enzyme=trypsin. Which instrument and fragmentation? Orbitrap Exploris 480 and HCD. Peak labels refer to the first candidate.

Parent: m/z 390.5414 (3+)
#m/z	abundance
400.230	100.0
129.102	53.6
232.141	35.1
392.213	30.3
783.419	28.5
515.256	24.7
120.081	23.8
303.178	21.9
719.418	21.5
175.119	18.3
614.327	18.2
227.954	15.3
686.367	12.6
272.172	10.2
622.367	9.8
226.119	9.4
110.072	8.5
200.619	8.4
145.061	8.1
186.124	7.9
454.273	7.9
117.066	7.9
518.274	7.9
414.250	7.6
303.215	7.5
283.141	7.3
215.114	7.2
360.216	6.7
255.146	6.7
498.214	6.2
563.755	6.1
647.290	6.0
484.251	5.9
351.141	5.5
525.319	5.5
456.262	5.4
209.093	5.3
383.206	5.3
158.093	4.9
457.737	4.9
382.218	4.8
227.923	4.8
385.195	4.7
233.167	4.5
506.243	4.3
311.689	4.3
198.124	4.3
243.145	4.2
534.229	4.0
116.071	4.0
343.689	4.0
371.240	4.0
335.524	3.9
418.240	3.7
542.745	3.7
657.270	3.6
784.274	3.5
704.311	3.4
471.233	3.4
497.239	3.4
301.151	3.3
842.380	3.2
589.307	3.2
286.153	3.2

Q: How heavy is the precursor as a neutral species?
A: 1168.602 Da [(m/z − 1.00728) × 3].

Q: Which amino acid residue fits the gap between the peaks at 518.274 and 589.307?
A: The gap comes to 71.033. The residue that fits is alanine (A), residue mass 71.037.

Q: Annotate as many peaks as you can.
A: 175.12 (y1 +R), 272.17 (y2 +P), 371.24 (y3 +V), 186.12 (y3^2), 518.27 (y4 +M[Oxidation]), 589.31 (y5 +A), 686.37 (y6 +P), 343.69 (y6^2), 783.42 (y7 +P), 392.21 (y7^2), 456.26 (y8^2 +K), 145.06 (b2 +SG), 484.25 (b5 +NKP), 158.09 (y1-17), 255.15 (y2-17), 525.32 (y5-64), 622.37 (y6-64), 311.69 (y6-64^2), 719.42 (y7-64), 360.22 (y7-64^2), 117.07 (a2)

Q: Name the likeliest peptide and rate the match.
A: SGNKPPAM[Oxidation]VPR, probability 99%

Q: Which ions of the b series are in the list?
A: b2 and b5.